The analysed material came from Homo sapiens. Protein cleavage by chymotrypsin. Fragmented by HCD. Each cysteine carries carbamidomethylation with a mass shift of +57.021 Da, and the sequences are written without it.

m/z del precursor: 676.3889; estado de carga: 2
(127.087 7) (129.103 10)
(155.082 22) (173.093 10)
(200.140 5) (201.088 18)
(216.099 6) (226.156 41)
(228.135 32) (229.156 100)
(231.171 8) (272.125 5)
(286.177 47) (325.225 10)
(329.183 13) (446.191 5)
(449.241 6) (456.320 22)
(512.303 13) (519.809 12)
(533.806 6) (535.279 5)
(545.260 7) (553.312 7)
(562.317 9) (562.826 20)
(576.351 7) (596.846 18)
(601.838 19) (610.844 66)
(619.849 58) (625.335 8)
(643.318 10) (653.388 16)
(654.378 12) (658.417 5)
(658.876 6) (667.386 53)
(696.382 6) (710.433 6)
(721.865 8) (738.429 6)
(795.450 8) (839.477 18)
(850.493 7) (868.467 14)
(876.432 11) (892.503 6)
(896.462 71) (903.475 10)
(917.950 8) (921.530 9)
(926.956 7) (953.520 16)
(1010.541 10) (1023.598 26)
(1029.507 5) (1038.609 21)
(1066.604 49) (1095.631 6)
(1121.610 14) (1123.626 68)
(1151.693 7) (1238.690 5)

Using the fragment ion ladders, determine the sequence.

Precursor m/z 676.3889, charge 2+, neutral mass 1350.763 Da.

Start at 19.018 (water plus a proton) and follow the y series from the C-terminus:
y2 229.156: +210.138 = a gap that fits L/I + P (order open)
y3 286.177: +57.021 = G
y? 1023.598: +737.421 = a stretch of undetermined residues
y? 1238.690: +215.092 = a gap that fits N + T, or Q + S (order open)
MH+ exceeds the last y ion by 113.08, corresponding to L/I

b ladder, starting at 1.007 for a proton, read from the N-terminus:
b2 228.135: +227.128 = a gap that fits A + R, or L/I + N, or Q + V (order open)
b3 329.183: +101.048 = T
b? 710.433: +381.250 = a stretch of undetermined residues
b? 839.477: +129.044 = E
b? 953.520: +114.043 = possibly N, or G + G
b? 1066.604: +113.084 = L/I
b? 1123.626: +57.022 = G
Subtract the last b ion from the whole peptide (MH+, less water): 210.13 = a gap that fits L/I + P (order open)

Given the precursor mass, the b ion at 228.135 and the y ion at 1238.690 break bonds that are 114.05 apart: N

Together the steps give LNT[gap 381.250]E[gap 114.043]LG[gap 210.138], with each open stretch written as its mass. L is written for L/I.

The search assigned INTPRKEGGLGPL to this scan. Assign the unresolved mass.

PRK accounts for the 381.250 gap (calc. 381.249).
GG accounts for the 114.043 gap (calc. 114.043).
PL accounts for the 210.138 gap (calc. 210.137).
The peptide's calculated mass is 1350.762 Da.

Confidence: 99%
Annotation: 229.16 y2 | 1123.63 b11 | 610.84 b12++ | 619.85 y12++ | 667.39 precursor-H2O++ | 1066.60 b10 | 286.18 y3 | 228.14 b2 | 1023.60 y10 | 155.08 int. GP | 1038.61 a10 | 562.83 y11++ | 601.84 b12-H2O++ | 839.48 b7 | 953.52 b9 | 329.18 b3 | 512.30 y10++ | 562.32 b11++ | 553.31 b11-H2O++ | 127.09 int. GP-CO | 1095.63 a11 | 216.10 int. NT | 533.81 b10++ | 710.43 b6 | 200.14 a2 | 1238.69 y12